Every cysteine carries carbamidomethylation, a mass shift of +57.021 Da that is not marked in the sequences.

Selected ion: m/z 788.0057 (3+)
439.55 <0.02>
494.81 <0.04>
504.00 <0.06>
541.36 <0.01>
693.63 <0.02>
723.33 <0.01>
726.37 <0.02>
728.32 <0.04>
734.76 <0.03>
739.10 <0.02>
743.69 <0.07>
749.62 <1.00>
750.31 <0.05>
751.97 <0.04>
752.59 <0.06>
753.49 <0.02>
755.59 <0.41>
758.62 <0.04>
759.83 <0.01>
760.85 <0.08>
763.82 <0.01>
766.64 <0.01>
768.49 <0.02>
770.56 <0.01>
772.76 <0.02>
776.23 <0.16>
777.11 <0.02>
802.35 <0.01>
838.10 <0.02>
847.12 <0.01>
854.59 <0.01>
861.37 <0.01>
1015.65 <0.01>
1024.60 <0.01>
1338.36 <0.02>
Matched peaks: {"749.62": "y6", "504.00": "y8^2 +EK", "743.69": "b13^2", "1338.36": "b12-18", "758.62": "b14-98^2", "755.59": "parent-98^3"}
Rank 1: EGKEDEAS(ph)TDVDEKPKETM(ox)K, uncertain, 55%; EGKEDEAST(ph)DVDEKPKETM(ox)K, outside chance, 25%; EGKEDEASTDVDEKPKET(ph)M(ox)K, outside chance, 10%
Source protein: Monocarboxylate transporter 1 (Slc16a1, P53986) | Protein's organism: Mus musculus

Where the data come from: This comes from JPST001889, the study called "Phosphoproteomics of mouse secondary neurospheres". Sample: Mus musculus. Experimental condition: material: secondary neurospheres (neural stem cells). The digestion used trypsin. The peptides were measured on LTQ Orbitrap. Fragment tolerance: 0.5 m/z.